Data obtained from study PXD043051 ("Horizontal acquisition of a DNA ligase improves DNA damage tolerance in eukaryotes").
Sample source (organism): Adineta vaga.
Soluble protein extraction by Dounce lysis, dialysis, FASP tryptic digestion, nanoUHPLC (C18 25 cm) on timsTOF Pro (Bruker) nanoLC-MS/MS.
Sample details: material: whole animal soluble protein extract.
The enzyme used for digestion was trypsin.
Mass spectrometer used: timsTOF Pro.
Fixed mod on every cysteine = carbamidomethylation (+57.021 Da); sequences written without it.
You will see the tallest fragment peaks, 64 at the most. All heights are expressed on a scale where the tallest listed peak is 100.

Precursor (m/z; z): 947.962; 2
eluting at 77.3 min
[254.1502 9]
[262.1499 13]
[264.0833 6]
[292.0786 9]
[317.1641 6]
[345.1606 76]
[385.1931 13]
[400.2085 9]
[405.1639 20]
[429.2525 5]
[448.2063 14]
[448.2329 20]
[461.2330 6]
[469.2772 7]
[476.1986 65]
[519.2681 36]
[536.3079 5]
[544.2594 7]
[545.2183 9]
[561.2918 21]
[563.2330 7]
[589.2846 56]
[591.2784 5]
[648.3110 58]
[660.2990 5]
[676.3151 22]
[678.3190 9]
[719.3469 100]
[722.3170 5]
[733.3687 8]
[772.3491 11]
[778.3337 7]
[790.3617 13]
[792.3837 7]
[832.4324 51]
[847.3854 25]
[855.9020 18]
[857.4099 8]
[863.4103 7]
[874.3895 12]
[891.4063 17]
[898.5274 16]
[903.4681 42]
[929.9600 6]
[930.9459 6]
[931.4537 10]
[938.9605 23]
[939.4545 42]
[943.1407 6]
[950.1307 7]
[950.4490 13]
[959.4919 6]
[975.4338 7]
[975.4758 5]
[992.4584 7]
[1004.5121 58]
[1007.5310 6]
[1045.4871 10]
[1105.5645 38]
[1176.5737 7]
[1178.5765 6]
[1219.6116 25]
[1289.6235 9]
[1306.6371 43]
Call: ALCMLSNTTAIAEAWSR (confidence 0.99)
Explained intensity: 82%
Annotated peaks: y6 = 719.35, b3 = 345.16, b4 = 476.20, y9 = 1004.51, y5 = 648.31, b5 = 589.28, y7 = 832.43, y12 = 1306.64, y8 = 903.47, p-NH3++ = 939.45, y10 = 1105.56, y4 = 519.27, y15-NH3++ = 847.39, y11 = 1219.61, p-H2O++ = 938.96, b6 = 676.32, a5 = 561.29, internal LCM = 405.16, y3 = 448.23, y15++ = 855.90, b8 = 891.41, a4 = 448.21, y2 = 262.15, b7 = 790.36, b8-NH3 = 874.39, b7-H2O = 772.35, b10-H2O = 1045.49, y12-NH3 = 1289.62, internal CM = 292.08, b9-NH3 = 975.43, b9 = 992.46, b11 = 1176.57, a8 = 863.41, internal CM-CO = 264.08, a3 = 317.16